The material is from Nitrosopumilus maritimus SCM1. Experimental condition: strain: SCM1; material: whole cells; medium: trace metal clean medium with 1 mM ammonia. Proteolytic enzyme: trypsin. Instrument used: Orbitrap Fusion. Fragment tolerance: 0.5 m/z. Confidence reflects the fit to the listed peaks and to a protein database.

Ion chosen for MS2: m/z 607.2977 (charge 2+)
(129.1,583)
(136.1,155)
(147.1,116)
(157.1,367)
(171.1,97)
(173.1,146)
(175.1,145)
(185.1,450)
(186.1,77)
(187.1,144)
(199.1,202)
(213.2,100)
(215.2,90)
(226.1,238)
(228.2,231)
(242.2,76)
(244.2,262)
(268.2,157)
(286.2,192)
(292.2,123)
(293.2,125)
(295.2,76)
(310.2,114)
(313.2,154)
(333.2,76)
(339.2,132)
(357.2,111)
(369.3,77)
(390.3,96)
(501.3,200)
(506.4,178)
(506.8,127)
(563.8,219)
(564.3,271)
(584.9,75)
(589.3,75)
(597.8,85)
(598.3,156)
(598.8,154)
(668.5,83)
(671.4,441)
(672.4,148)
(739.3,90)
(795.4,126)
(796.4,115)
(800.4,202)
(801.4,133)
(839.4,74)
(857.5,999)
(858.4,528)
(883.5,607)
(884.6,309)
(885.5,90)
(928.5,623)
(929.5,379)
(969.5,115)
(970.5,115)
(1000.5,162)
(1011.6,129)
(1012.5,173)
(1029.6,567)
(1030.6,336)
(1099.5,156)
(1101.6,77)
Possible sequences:
1. SPTAGEGLYYR | 99%
Modifications: none | Chemical formula: C54H80N14O18 | Error: +2.8 ppm | Bond coverage: 8 of 10 | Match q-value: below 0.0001 | Protein match: DNA-directed RNA polymerase subunit Rpo5 (rpo5, A9A458) | Protein positions: 68-78 | Species: Nitrosopumilus maritimus | Neutral mass: 1212.581 Da | Residues the ladder does not order: G7-L8
What each peak is: y1 at 175.1 | y3 at 501.3 | y5 at 671.4 | y6 at 800.4 | y7 at 857.5 | y8 at 928.5 | y9 at 1029.6 | y10^2+ at 563.8 | b2 at 185.1 | b3 at 286.2 | b4 at 357.2 | y7-H2O at 839.4 | y9-NH3 at 1012.5 | b3-H2O at 268.2 | b4-H2O at 339.2 | a2 at 157.1 | precursor-H2O^2+ at 598.3 | Y immonium at 136.1 | y5 13C at 672.4 | y6 13C at 801.4 | y7 13C at 858.4 | y8 13C at 929.5 | y9 13C at 1030.6